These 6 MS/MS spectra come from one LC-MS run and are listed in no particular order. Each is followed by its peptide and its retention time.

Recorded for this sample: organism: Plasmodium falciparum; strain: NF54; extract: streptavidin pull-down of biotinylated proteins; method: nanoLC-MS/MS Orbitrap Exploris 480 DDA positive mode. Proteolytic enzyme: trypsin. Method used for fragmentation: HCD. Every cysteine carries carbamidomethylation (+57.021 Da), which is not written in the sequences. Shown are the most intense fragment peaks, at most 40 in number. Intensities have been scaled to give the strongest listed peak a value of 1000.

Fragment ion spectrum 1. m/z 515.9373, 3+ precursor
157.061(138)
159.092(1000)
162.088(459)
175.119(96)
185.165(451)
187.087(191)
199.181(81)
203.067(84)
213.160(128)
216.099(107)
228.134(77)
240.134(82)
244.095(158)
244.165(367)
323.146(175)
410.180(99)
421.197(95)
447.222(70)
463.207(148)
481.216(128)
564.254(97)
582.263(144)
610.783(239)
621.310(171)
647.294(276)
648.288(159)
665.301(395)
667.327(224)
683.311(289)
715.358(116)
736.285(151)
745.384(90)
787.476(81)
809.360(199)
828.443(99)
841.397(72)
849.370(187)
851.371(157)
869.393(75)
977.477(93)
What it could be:
1. VLINEKLCENADK | 0.99
Labelled peaks: [(185.17, "a2"), (213.16, "b2"), (447.22, "y4"), (610.78, "y10^2"), (667.33, "y11^2"), (715.36, "y12-NH3^2"), (736.29, "y6"), (849.37, "y7"), (977.48, "y8")]
RT: 21.5 min

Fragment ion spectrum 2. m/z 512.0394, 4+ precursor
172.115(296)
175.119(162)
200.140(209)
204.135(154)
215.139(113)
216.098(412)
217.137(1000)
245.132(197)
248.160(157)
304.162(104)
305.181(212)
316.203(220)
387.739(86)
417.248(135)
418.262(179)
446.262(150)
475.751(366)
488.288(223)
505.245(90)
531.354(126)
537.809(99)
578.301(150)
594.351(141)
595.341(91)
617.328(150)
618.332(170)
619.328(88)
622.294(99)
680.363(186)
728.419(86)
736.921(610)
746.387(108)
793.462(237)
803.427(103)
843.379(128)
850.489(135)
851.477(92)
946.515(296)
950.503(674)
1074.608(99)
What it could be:
1. MLTNIGVELKGDDKLLTGK | 0.99
Labelled peaks: [(204.14, "y2"), (215.14, "int. LT"), (216.10, "int. TN"), (217.14, "a2"), (245.13, "b2"), (305.18, "y3"), (387.74, "y7^2"), (418.26, "y4"), (531.35, "y5"), (537.81, "y10^2"), (594.35, "y11^2"), (728.42, "y14-NH3^2"), (736.92, "y14^2"), (793.46, "y15^2"), (850.49, "y16^2"), (946.52, "y9"), (1074.61, "y10")]
RT: 31.5 min

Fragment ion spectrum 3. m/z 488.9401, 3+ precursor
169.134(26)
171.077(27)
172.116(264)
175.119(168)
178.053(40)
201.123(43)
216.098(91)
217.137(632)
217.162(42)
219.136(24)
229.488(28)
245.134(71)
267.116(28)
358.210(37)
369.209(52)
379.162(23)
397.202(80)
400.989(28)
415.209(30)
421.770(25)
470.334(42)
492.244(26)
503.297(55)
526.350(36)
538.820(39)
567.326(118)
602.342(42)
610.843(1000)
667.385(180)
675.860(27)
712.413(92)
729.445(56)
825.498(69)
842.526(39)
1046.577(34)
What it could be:
1. MISGAYLGEIVRR | 0.99
Labelled peaks: [(175.12, "y1"), (201.12, "int. IS"), (216.10, "int. SGA"), (217.14, "a2"), (245.13, "b2"), (379.16, "int. SGAY"), (421.77, "y7^2"), (503.30, "y8^2"), (526.35, "y4-NH3"), (538.82, "y9^2"), (567.33, "y10^2"), (610.84, "y11^2"), (667.39, "y12^2"), (712.41, "y6-NH3"), (729.45, "y6"), (825.50, "y7-NH3"), (842.53, "y7")]
RT: 30.4 min

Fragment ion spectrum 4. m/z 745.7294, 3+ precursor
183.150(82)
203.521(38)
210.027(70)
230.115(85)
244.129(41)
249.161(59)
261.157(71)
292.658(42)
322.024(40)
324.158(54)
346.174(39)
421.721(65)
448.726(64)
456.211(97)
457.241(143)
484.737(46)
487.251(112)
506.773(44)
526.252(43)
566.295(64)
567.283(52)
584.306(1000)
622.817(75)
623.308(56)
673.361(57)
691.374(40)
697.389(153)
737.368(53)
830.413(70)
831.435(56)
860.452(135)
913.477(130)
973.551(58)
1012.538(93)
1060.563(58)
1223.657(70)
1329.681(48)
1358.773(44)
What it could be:
1. TQNKIEQAVYSIYLPPENK | 0.99
Labelled peaks: [(230.12, "b2"), (244.13, "y4^2"), (261.16, "y2"), (292.66, "y5^2"), (324.16, "int. PPE"), (421.72, "b7^2"), (448.73, "b8-NH3^2"), (457.24, "b8^2"), (487.25, "y4"), (506.77, "b9^2"), (566.30, "y5-H2O"), (567.28, "y5-NH3"), (584.31, "y5"), (622.82, "b11-H2O^2"), (623.31, "b11-NH3^2"), (697.39, "y6"), (860.45, "y7"), (913.48, "b8"), (973.55, "y8"), (1012.54, "b9"), (1060.56, "y9")]
RT: 32.4 min

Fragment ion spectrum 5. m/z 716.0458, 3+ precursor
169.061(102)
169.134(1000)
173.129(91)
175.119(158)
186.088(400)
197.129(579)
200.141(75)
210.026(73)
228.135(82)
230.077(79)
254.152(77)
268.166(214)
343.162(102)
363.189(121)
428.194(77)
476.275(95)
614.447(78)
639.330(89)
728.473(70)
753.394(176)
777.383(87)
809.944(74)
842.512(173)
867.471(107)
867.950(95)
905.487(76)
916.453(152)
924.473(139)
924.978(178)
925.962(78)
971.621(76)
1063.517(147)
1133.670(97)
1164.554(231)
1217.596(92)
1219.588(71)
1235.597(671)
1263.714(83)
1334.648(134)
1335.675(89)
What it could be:
1. ANINDLNEEYKNDVLLLR | 0.99
Labelled peaks: [(169.06, "b2-NH3"), (175.12, "y1"), (186.09, "b2"), (343.16, "int. IND"), (728.47, "y6"), (753.39, "y12^2"), (809.94, "y13^2"), (842.51, "y7"), (924.47, "y15^2"), (924.98, "y15^2 M+1"), (1133.67, "y9")]
RT: 33.1 min

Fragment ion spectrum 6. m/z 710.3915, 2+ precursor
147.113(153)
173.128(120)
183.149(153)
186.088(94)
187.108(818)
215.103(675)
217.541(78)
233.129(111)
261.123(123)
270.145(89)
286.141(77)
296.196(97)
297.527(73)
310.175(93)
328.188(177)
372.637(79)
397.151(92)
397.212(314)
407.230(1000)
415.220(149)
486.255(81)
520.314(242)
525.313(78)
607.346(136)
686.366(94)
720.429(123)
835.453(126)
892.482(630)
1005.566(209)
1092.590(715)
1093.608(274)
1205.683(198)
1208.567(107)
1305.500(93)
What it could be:
1. DVISLGDLSLPYK | 0.99
Labelled peaks: [(147.11, "y1"), (187.11, "a2"), (215.10, "b2"), (233.13, "int. PY-CO"), (261.12, "int. PY"), (286.14, "int. LGD"), (310.18, "y2"), (328.19, "b3"), (397.21, "b4-H2O"), (407.23, "y3"), (415.22, "b4"), (520.31, "y4"), (607.35, "y5"), (720.43, "y6"), (835.45, "y7"), (892.48, "y8"), (1005.57, "y9"), (1092.59, "y10"), (1205.68, "y11")]
RT: 39.2 min